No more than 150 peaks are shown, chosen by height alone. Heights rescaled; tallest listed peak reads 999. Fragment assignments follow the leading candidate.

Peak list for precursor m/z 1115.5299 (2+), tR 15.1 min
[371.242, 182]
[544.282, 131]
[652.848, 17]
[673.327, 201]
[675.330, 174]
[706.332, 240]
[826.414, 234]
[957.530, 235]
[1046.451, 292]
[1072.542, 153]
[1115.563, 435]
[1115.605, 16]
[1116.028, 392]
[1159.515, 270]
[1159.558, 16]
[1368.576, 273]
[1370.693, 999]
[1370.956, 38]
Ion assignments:
371.242: y3 +PVR
544.282: b5
673.327: b6 +E
1046.451: b9 +EED
1159.515: b10 +L
706.332: y12-17^2
Match: ALEMVEEEDLIDEDDIPVR
Estimated probability: 0.90
Modified residues: none
Calculated monoisotopic mass: 2229.0359 Da
Matched intensity: 31%
Precursor neutral mass: 2229.045 Da
Order not shown by the fragments: A1-V5, E7-D9, I11-I16, P17-R19

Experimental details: Enzymatic digestion was performed using trypsin.